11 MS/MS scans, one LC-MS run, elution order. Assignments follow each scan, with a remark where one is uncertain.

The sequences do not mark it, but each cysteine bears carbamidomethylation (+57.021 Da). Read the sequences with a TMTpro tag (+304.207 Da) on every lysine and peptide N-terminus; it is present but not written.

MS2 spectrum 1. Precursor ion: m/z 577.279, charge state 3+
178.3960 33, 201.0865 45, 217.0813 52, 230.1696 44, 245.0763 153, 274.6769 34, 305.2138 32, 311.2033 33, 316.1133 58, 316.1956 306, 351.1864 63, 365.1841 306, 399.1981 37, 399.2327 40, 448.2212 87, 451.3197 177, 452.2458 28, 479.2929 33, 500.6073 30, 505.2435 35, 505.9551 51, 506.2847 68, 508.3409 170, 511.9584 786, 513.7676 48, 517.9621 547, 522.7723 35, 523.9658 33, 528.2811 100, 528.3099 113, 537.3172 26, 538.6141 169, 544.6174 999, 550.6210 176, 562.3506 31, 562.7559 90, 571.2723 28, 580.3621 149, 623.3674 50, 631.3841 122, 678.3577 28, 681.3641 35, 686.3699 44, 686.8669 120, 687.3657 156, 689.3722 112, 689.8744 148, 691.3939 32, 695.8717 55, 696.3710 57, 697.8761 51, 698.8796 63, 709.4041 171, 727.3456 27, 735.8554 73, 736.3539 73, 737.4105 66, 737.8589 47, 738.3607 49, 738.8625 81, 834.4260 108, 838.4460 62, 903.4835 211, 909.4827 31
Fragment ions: y1 +K (451.32), y2 +G (508.34), y3 +D (623.37), y4 +N (737.41), b2^2 +SR (274.68), b3^2 +T[Phospho] (365.18), y6-H3PO4 (903.48), y6-H3PO4^2 (452.25), b3-H3PO4 (631.38), b3-H3PO4^2 (316.20), b5-H3PO4^2 (448.22), b6-H3PO4^2 (505.24), b7-H3PO4^2 (562.76), p-H3PO4^3 (544.62), p-H2O^3 (571.27), tag ion (305.21)
Leading candidate: SRT[Phospho]PS[Phospho]NDGK (high, 90%) or S[Phospho]RTPS[Phospho]NDGK (very low, 10%)
Theoretical neutral mass: 1728.8094 Da
Residues the ladder does not order: S1-R2, P4-S5

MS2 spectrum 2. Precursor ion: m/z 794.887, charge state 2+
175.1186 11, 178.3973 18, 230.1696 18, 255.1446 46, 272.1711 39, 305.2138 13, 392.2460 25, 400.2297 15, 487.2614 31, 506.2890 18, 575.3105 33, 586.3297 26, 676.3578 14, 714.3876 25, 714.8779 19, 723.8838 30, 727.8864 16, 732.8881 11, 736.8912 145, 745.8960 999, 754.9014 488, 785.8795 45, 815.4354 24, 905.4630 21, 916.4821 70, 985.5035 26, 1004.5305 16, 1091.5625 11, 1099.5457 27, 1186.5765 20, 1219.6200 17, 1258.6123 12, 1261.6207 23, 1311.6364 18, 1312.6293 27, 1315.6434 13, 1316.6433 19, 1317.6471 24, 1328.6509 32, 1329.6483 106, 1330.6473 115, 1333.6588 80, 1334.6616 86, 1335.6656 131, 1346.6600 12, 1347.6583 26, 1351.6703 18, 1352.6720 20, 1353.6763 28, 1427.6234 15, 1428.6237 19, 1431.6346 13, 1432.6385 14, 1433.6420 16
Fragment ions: y1 +R (175.12), y2 +P (272.17), y3 +Q (400.23), y4 +S (487.26), y5 +V (586.33), y6 +Q (714.39), y7 +T (815.44), y8 +T (916.48), b1 +S (392.25), b2 +N (506.29), y2-NH3 (255.14), y9-H3PO4 (985.50), y10-H3PO4 (1099.55), b3-H3PO4 (575.31), b4-H3PO4 (676.36), b6-H3PO4 (905.46), b7-H3PO4 (1004.53), b8-H3PO4 (1091.56), b9-H3PO4 (1219.62), p-H3PO4^2 (745.90), p-H2O^2 (785.88), tag ion (305.21)
Leading candidate: SNS[Phospho]TTQVSQPR (very high, 99%)
Theoretical neutral mass: 1587.7579 Da
Residues the ladder does not order: none

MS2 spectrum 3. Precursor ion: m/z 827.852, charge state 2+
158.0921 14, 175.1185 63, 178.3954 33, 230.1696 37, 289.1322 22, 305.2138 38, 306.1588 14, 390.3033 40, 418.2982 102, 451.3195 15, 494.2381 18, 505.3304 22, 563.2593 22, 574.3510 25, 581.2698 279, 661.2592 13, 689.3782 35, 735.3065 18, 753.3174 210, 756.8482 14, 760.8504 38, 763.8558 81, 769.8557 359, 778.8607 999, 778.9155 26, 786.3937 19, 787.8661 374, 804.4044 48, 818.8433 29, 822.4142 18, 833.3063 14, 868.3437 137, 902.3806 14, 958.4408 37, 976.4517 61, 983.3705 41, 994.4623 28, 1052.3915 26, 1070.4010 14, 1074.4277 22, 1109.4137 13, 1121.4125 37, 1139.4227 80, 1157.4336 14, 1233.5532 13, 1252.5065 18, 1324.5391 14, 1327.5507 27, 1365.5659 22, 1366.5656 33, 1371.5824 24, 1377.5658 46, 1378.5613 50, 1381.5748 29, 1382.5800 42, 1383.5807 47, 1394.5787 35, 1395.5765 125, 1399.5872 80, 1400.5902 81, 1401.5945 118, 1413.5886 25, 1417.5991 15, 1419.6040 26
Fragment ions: y1 +R (175.12), y2 +M (306.16), y4 +ST (494.24), y5 +S (581.27), y7 +GD (753.32), y8 +D (868.34), y9 +D (983.37), b1 +L (418.30), b2 +S (505.33), b5 +S[Phospho]DD (902.38), b7 +GD (1074.43), y1-NH3 (158.09), y2-NH3 (289.13), y5-H2O (563.26), y7-H2O (735.31), y10-H3PO4 (1052.39), y11-H3PO4 (1139.42), b3-H3PO4 (574.35), b4-H3PO4 (689.38), b5-H3PO4 (804.40), b7-H3PO4 (976.45), a1 (390.30), p-H3PO4^2 (778.86), p-H2O^2 (818.84), tag ion (305.21)
Leading candidate: LSS[Phospho]DDGDSSTMR (high, 85%) or LS[Phospho]SDDGDSSTMR (very low, 15%)
Theoretical neutral mass: 1653.6878 Da
Residues the ladder does not order: G6-D7, S9-T10

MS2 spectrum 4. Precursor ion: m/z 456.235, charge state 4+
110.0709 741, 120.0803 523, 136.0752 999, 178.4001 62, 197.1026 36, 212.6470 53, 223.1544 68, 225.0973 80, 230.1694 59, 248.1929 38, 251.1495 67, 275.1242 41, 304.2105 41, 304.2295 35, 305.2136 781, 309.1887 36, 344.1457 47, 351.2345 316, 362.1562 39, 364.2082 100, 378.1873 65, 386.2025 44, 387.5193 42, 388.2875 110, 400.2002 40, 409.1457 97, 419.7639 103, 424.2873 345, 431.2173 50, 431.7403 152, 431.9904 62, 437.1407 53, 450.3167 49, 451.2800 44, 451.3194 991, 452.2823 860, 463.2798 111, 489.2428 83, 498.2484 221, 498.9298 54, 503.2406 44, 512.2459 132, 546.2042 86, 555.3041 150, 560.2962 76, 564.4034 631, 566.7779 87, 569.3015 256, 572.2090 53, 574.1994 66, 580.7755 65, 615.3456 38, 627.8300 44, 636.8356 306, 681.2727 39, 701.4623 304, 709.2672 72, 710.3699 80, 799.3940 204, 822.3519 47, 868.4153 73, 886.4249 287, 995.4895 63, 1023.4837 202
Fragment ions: y1 +K (451.32), y2 +L (564.40), y3 +H (701.46), y3^2 (351.23), y4^2 +H (419.76), y5^2 +S (463.28), y5^3 (309.19), b1 +F (452.28), b2 +Y (615.35), y7-H3PO4^2 (555.30), y8-H3PO4^2 (636.84), b4-H3PO4 (799.39), b5-H3PO4 (886.42), b6-H3PO4 (1023.48), b6-H3PO4^2 (512.25), b7-H3PO4^2 (580.78), a1 (424.29), p-H3PO4^4 (431.74), internal-SH-CO (197.10), internal-HL-CO (223.15), internal-SH (225.10), internal-HL (251.15), internal-HH (275.12), internal-SHH-H2O (344.15), internal-SHH (362.16), immonium H (110.07), immonium F (120.08), immonium Y (136.08), tag ion (305.21), p-H3PO4^4 M+1 (431.99)
Leading candidate: FYS[Phospho]DSHHLK (very high, 99%)
Theoretical neutral mass: 1820.9108 Da
Residues the ladder does not order: S3-D4

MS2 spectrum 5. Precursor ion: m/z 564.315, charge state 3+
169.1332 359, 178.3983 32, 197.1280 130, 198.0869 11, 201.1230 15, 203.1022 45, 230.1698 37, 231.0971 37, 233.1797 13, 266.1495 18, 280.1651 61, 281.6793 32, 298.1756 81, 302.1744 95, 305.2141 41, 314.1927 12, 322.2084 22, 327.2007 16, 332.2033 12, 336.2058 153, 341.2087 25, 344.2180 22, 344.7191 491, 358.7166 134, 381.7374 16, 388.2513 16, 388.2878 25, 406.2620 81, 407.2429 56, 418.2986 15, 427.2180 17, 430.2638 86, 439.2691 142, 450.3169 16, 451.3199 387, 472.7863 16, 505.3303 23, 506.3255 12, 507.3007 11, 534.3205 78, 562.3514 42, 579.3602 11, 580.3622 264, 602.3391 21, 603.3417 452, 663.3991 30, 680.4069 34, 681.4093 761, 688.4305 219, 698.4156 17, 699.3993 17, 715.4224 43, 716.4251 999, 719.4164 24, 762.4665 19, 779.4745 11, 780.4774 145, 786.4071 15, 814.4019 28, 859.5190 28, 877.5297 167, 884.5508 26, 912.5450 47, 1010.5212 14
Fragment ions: y1 +K (451.32), y2 +E (580.36), y3 +T (681.41), y3^2 (341.21), y4 +V (780.48), y5 +P (877.53), y5^2 (439.27), b1 +T (406.26), b2 +Q (534.32), b4 +S[Phospho]L (814.40), b6 +PV (1010.52), y2-H2O (562.35), y2-H2O^2 (281.68), y3-H2O (663.40), y3-H2O^2 (332.20), y4-H2O (762.47), y4-H2O^2 (381.74), y5-H2O (859.52), y5-H2O^2 (430.26), b3-H3PO4 (603.34), b4-H3PO4 (716.43), b6-H3PO4 (912.55), a2 (506.33), a4 (786.41), internal-PV-CO (169.13), internal-PV (197.13), internal-VT (201.12), internal-TE-CO (203.10), internal-TE (231.10), internal-PVT-H2O (280.17), internal-PVT (298.18), internal-PVTE (427.22), tag ion (305.21)
Leading candidate: TQS[Phospho]LPVTEK (very high, 99%)
Theoretical neutral mass: 1689.9199 Da
Residues the ladder does not order: S3-L4

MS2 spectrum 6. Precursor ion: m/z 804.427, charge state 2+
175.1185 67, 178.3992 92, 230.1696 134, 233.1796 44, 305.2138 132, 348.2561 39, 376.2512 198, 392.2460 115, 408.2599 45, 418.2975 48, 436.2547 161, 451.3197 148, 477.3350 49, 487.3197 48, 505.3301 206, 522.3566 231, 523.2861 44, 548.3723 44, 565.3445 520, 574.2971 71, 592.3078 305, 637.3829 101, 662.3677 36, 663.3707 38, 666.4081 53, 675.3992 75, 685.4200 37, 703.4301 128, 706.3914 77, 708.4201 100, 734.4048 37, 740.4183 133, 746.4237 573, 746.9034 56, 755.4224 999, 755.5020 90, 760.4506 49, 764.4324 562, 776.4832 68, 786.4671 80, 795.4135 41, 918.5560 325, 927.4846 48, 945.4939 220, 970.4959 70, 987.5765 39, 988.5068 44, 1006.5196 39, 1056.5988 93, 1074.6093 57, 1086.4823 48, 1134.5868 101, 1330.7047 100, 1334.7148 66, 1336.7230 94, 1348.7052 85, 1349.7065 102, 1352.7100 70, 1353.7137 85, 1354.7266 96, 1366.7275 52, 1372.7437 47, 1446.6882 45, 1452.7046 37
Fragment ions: y1 +K (451.32), y2 +A (522.36), y3 +D (637.38), y4 +A (708.42), y6 +PL (918.56), b1 +M (436.25), b2 +S (523.29), b7 (1086.48), y2-NH3 (505.33), y7-H3PO4 (987.58), y8-H3PO4 (1074.61), b3-H3PO4 (592.31), b7-H3PO4 (988.51), a1 (408.26), p-H2O^2 (795.41), tag ion (305.21)
Leading candidate: MSS[Phospho]PLADAK (high, 90%)
Theoretical neutral mass: 1606.8287 Da
Residues the ladder does not order: P4-L5

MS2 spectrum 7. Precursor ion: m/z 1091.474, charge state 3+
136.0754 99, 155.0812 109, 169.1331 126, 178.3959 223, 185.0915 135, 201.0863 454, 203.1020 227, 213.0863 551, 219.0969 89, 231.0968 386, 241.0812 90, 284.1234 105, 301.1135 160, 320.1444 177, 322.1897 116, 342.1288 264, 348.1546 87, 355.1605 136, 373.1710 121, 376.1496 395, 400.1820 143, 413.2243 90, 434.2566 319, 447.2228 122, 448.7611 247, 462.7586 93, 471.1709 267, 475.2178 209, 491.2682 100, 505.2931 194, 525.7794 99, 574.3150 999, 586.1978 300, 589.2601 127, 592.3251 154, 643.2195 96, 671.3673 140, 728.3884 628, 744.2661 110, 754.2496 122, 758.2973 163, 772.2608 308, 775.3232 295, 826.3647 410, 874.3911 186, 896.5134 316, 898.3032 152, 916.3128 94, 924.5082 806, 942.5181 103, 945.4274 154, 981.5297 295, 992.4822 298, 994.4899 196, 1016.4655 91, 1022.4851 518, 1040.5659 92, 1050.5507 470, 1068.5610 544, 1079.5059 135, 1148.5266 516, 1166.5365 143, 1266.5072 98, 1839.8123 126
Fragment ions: y2 +EA (219.10), y3 +T (320.14), b1 +E (434.26), b2 +A (505.29), b5 +S[Phospho]PG (826.36), b7 +PV (1022.49), b8 +G (1079.51), b9 +S (1166.54), y2-H2O (201.09), y4-H2O (373.17), b3-H3PO4 (574.32), b4-H3PO4 (671.37), b5-H3PO4 (728.39), b7-H3PO4 (924.51), b8-H3PO4 (981.53), b9-H3PO4 (1068.56), b9-H2O (1148.53), b16-H3PO4 (1839.81), a7 (994.49), internal-PG (155.08), internal-SP (185.09), internal-TE-CO (203.10), internal-PD (213.09), internal-TE (231.10), internal-GEP (284.12), internal-NGE (301.11), internal-PDE (342.13), internal-PDY (376.15), internal-VNGE (400.18), internal-PDEE (471.17), internal-PDYV (475.22), internal-PDEED (586.20), internal-PDYVN (589.26), internal-PDEEDG (643.22), immonium Y (136.08)
Leading candidate: EAS[Phospho]PGPVGSPDEEDGEPDYVNGEVAATEA (high, 90%)
Theoretical neutral mass: 3271.3890 Da
Residues the ladder does not order: S3-G5, P6-V7, P10-A26, E28-A29

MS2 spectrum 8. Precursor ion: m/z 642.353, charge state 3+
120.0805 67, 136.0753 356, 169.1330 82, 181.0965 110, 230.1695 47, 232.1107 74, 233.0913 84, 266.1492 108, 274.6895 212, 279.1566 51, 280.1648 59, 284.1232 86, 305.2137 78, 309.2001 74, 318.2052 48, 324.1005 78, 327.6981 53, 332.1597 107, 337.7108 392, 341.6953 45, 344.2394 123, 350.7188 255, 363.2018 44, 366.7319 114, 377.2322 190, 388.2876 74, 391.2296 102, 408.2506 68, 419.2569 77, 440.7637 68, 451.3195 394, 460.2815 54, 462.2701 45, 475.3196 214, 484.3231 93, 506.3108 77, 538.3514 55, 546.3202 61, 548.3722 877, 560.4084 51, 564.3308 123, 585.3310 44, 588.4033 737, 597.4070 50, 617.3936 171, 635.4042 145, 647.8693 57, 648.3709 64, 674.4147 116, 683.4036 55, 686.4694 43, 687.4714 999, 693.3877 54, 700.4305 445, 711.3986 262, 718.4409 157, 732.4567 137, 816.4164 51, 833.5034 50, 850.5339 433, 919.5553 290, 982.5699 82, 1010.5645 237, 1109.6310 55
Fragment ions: y1 +K (451.32), y2 +P (548.37), y2^2 (274.69), y4 +TS[Phospho] (816.42), b2 +GL (475.32), b3 +I (588.40), b4 +V (687.47), b5 +Y (850.53), b6 +C (1010.56), b7 +V (1109.63), y3-H3PO4 (617.39), y3-H3PO4^2 (309.20), y4-H3PO4 (718.44), a3 (560.41), a6 (982.57), internal-YC (324.10), immonium Y (136.08), tag ion (305.21)
Leading candidate: GLIVYCVTS[Phospho]PK (low, 60%) or GLIVYCVT[Phospho]SPK (low, 40%)

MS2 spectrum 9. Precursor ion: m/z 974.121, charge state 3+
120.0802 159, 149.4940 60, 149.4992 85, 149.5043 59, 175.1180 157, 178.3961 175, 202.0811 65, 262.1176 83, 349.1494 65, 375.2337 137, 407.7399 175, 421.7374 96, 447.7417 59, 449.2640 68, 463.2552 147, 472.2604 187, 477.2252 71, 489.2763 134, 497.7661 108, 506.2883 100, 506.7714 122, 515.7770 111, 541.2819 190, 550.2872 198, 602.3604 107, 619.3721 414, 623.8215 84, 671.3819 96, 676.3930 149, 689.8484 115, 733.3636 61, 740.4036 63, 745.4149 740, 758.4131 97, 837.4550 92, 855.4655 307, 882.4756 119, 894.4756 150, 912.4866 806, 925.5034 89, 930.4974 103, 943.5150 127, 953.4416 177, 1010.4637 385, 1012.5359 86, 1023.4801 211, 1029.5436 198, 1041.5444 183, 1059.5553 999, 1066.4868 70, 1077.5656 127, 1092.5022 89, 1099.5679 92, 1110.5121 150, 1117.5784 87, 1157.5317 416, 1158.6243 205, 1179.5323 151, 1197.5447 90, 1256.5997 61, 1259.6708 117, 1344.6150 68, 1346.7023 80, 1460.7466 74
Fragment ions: y1 +R (175.12), y3 +SL (375.23), y4 +N (489.28), y5 +L (602.36), y8 +PSS[Phospho] (953.44), y8^2 (477.23), y9 +G (1010.46), y10 +F (1157.53), y11 +V (1256.60), b2 +GS (449.26), b3 +G (506.29), b4 +L (619.37), b5 +G (676.39), y6-H3PO4 (671.38), y7-H3PO4 (758.41), y8-H3PO4 (855.47), y9-H3PO4 (912.49), y10-H3PO4 (1059.56), y11-H3PO4 (1158.62), y12-H3PO4 (1259.67), y13-H3PO4 (1346.70), y14-H3PO4 (1460.75), b6-H3PO4 (745.41), b8-H3PO4 (943.52), b8-H2O (1023.48), b9-H2O (1110.51), b10-H3PO4 (1117.58), b10-H2O (1197.54), b11-H2O (1344.62), internal-NS (202.08), internal-FN (262.12), internal-SFN (349.15), immonium F (120.08)
Leading candidate: GSGLGS[Phospho]PTSSFNSTVFGPSS[Phospho]LNSLR (high, 95%)
Theoretical neutral mass: 2919.3377 Da
Residues the ladder does not order: G1-S2, S6-T14, P18-S20, S23-L24

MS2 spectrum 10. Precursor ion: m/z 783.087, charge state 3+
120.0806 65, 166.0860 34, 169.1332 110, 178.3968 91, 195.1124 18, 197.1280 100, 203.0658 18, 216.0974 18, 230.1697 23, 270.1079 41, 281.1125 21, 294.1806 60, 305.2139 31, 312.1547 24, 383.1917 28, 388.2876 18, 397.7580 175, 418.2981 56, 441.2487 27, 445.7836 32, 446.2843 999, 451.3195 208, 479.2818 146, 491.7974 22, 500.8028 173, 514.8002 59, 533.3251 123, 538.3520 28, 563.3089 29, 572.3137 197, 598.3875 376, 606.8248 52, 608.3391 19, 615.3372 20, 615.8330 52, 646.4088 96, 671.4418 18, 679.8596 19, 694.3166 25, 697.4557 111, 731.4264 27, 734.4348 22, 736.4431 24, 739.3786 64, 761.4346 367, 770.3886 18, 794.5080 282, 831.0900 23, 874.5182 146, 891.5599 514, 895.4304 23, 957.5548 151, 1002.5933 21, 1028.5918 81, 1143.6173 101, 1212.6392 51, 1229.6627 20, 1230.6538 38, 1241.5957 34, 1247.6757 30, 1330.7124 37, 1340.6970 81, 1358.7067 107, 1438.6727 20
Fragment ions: y1 +K (451.32), y2 +F (598.39), y3 +V (697.46), y4 +P (794.51), y4^2 (397.76), y5 +P (891.56), y5^2 (446.28), b1 +L (418.30), b2 +D (533.33), b3 +L (646.41), b4 +D (761.43), b5 +L (874.52), b8 +T[Phospho]AD (1241.60), y6-NH3 (1002.59), b6-H3PO4 (957.55), b7-H3PO4 (1028.59), b8-H3PO4 (1143.62), b9-H3PO4 (1230.65), b10-H3PO4 (1358.71), b10-H2O (1438.67), internal-PV-CO (169.13), internal-PP (195.11), internal-PV (197.13), internal-DS (203.07), internal-SQ (216.10), internal-PPV (294.18), internal-PPVF (441.25), immonium F (120.08), tag ion (305.21)
Leading candidate: LDLDLT[Phospho]ADSQPPVFK (very high, 99%)
Theoretical neutral mass: 2346.2369 Da
Residues the ladder does not order: T6-D8, S9-Q10

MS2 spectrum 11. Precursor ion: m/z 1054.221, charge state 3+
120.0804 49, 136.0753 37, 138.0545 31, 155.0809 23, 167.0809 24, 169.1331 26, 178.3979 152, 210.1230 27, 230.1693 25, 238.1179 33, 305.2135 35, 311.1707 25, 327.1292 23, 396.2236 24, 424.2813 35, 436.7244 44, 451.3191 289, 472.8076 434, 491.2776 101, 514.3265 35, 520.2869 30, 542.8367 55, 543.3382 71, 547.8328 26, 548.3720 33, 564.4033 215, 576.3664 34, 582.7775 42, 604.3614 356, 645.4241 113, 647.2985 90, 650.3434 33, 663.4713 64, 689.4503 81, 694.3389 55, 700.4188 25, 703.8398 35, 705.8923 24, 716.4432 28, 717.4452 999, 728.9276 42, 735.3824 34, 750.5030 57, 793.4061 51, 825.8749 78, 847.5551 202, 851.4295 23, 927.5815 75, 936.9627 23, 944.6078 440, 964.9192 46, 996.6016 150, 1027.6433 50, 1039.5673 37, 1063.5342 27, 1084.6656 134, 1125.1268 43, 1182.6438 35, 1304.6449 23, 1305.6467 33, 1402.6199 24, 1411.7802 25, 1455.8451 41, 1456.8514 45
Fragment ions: y1 +K (451.32), y2 +L (564.40), y3 +V (663.47), y4 +S (750.50), y5 +P (847.56), y5^2 (424.28), y6 +P (944.61), y6^2 (472.81), y8 +GT[Phospho] (1182.64), b2 +GE (491.28), b3 +L (604.36), b4 +I (717.45), b6 +PI (927.58), y7-H3PO4 (1027.64), y7-H3PO4^2 (514.33), y8-H3PO4 (1084.67), y8-H3PO4^2 (542.84), y13-H3PO4 (1455.85), b7-H3PO4 (996.60), a3 (576.37), a4 (689.45), tag ion (305.21), y8-H3PO4^2 M+1 (543.34), y13-H3PO4 M+1 (1456.85)
Leading candidate: GELIPIS[Phospho]PSTEVGGSGIGT[Phospho]PPSVLK (high, 95%)
Theoretical neutral mass: 3159.6367 Da
Residues the ladder does not order: G1-E2, P5-I6, S7-I17, G18-T19

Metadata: Taxon: Homo sapiens. Proteolytic enzyme: trypsin. The instrument in this experiment was Orbitrap Fusion Lumos; ions were fragmented by HCD.